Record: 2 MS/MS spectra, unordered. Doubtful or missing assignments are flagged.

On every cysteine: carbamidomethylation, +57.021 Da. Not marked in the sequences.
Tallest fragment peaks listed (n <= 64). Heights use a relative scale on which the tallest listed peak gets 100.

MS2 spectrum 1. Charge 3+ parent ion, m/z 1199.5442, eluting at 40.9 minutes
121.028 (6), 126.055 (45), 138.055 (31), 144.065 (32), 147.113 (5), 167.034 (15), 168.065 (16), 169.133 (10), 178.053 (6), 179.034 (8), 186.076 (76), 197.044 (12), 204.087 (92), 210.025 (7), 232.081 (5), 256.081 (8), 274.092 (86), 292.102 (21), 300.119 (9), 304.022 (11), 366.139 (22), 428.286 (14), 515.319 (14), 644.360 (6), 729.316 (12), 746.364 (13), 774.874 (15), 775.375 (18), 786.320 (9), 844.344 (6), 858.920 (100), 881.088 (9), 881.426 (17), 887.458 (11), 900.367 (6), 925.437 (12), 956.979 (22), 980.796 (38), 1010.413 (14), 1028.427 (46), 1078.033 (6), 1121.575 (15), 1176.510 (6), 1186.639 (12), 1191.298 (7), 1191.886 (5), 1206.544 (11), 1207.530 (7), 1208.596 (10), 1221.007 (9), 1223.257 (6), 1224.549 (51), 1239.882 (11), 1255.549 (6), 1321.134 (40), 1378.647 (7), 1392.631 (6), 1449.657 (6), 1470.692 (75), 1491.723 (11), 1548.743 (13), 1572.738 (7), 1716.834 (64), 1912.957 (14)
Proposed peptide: SPDPSGSSAGGQPVPAGPGESPHGWESPALK and O-linked sugar of composition HexNAc1Hex1NeuAc1 (+656.228 Da), position not fixed by the fragments
ID confidence: 90%
Observed mass: 3595.611 Da
Assigned peaks: 138.06 (ox HexNAc fragment) | 144.07 (ox HexNAc fragment) | 147.11 (y1) | 168.07 (ox HexNAc-2H2O) | 186.08 (ox HexNAc-H2O) | 204.09 (ox HexNAc) | 274.09 (ox NeuAc-H2O) | 292.10 (ox NeuAc) | 300.12 (b3) | 366.14 (ox HexHexNAc) | 428.29 (y4) | 515.32 (y5) | 644.36 (y6) | 746.36 (y14 2+) | 774.87 (y15 2+) | 775.38 (y15 2+ M+1) | 786.32 (b9) | 858.92 (y17 2+) | 881.09 (y28 3+) | 881.43 (y28 3+ M+1) | 887.46 (y8) | 900.37 (b11) | 956.98 (y19 2+) | 980.80 (Y0 3+) | 1010.41 (b12-H2O) | 1028.43 (b12) | 1078.03 (y22 2+) | 1121.58 (y10) | 1206.54 (b14-H2O) | 1207.53 (b14-NH3) | 1208.60 (y11) | 1224.55 (b14) | 1321.13 (y28 2+) | 1378.65 (y29 2+) | 1392.63 (b16) | 1449.66 (b17) | 1470.69 (Y0 2+) | 1491.72 (y14) | 1548.74 (y15) | 1716.83 (y17) | 1912.96 (y19)

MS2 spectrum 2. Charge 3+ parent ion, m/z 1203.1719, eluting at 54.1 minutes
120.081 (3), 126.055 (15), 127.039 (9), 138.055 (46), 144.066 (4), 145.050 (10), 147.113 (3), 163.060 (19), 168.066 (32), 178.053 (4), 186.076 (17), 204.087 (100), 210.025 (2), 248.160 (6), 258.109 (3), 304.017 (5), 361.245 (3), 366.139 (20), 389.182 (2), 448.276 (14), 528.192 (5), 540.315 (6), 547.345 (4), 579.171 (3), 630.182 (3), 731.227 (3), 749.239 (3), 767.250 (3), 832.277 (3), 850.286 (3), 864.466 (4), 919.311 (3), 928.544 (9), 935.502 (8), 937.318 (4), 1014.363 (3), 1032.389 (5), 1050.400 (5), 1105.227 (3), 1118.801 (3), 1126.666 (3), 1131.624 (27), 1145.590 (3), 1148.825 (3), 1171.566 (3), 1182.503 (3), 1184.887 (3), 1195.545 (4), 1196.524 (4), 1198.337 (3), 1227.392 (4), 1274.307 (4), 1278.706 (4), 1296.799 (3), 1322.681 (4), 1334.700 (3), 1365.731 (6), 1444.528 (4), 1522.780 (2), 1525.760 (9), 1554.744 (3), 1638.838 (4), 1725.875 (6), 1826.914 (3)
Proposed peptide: no peptide assigned
Observed mass: 3606.494 Da

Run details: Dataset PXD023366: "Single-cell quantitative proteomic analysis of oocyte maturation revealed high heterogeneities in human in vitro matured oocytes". Organism: Homo sapiens. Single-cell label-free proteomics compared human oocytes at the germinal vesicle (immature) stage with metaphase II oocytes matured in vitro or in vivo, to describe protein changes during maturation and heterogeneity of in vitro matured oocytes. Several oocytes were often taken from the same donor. Conditions of this sample: material: oocyte (single cell); time: metaphase II; treatment: in vitro maturation. Cleavage enzyme: trypsin. Fragmentation: HCD; instrument: Q Exactive HF.